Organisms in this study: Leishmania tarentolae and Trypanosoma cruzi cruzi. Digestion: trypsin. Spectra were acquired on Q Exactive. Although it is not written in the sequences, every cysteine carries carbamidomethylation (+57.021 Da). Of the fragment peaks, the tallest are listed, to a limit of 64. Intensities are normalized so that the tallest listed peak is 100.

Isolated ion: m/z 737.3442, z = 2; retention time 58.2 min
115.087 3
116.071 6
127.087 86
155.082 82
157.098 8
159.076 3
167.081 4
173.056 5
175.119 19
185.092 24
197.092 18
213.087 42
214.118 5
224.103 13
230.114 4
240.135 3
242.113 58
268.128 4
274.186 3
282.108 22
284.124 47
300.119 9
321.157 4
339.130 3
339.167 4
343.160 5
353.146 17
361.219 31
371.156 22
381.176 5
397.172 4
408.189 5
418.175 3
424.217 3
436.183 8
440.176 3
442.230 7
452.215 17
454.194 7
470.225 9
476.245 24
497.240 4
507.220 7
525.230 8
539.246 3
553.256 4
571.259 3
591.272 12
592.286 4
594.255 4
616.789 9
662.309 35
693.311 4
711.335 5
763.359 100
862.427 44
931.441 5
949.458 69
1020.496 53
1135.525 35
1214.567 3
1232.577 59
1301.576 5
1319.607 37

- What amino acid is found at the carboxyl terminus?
  Arginine, R.

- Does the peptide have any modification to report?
  Negative.

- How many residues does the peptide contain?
  The peptide has 15 residues.

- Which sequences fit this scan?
  GPSPDASVTADDSVR
Reliability: very high
Runners-up: -

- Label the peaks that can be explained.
  - y7, 763.36
- a2, 127.09
- b2, 155.08
- y9, 949.46
- y12, 1232.58
- b3, 242.11
- y10, 1020.50
- PDA internal, 284.12
- y8, 862.43
- PD internal, 213.09
- y13, 1319.61
- y6, 662.31
- y11, 1135.53
- y3, 361.22
- y4, 476.25
- PS internal, 185.09
- SPD-H2O internal, 282.11
- SPDA internal, 371.16
- y1, 175.12
- b3-H2O, 224.10
- y5, 591.27
- y12++, 616.79
- PDASV internal, 470.23
- SPD internal, 300.12
- b5-H2O, 436.18
- PS-CO internal, 157.10
- b6, 525.23
- b6-H2O, 507.22
- b5, 454.19
- b8, 711.34
- y9-H2O, 931.44
- a3, 214.12
- b7-H2O, 594.26
- b4, 339.17
- PS-H2O internal, 167.08
- b4-H2O, 321.16
- PSPD internal, 397.17
- y12-H2O, 1214.57
- y2, 274.19
- AS internal, 159.08

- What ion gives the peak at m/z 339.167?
  What appears at m/z 339.167 is b4, namely the first 4 residues (GPSP), charge 1+.

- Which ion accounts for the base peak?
  The signal at m/z 763.359 corresponds to y7, namely the last 7 residues (TADDSVR), charge 1+.

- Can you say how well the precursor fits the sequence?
  The expected m/z is 737.3444, making the error -0.3 ppm.